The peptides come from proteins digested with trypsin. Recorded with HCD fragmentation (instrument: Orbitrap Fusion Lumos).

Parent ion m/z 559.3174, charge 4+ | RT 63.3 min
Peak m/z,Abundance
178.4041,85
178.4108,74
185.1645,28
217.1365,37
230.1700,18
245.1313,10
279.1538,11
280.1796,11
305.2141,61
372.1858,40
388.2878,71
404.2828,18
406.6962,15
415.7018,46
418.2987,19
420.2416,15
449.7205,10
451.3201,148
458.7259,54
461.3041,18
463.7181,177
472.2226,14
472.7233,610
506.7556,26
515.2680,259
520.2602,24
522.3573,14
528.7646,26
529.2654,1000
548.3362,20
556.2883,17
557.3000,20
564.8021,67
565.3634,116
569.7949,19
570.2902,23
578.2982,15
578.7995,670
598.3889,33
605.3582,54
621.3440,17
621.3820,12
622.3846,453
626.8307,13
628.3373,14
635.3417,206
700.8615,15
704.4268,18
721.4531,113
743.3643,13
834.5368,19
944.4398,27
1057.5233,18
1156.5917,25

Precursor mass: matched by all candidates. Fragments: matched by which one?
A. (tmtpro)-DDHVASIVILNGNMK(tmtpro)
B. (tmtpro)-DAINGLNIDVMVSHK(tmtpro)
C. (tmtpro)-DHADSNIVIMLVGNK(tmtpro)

Which one? C, (tmtpro)-DHADSNIVIMLVGNK(tmtpro).

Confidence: 99%
What each peak is: 217.14 (internal IM-CO) | 245.13 (internal IM) | 279.15 (b2++) | 305.21 (intact tag) | 372.19 (b4++) | 406.70 (b5-H2O++) | 415.70 (b5++) | 420.24 (b1) | 451.32 (y1) | 463.72 (b6-H2O++) | 472.72 (b6++) | 520.26 (b7-H2O++) | 529.27 (b7++) | 548.34 (y2-NH3) | 557.30 (b2) | 565.36 (y2) | 569.79 (b8-H2O++) | 570.29 (b8-NH3++) | 578.80 (b8++) | 605.36 (y3-NH3) | 622.38 (y3) | 626.83 (b9-NH3++) | 628.34 (b3) | 635.34 (b9++) | 700.86 (b10++) | 704.43 (y4-NH3) | 721.45 (y4) | 743.36 (b4) | 834.54 (y5) | 944.44 (b6) | 1057.52 (b7) | 1156.59 (b8)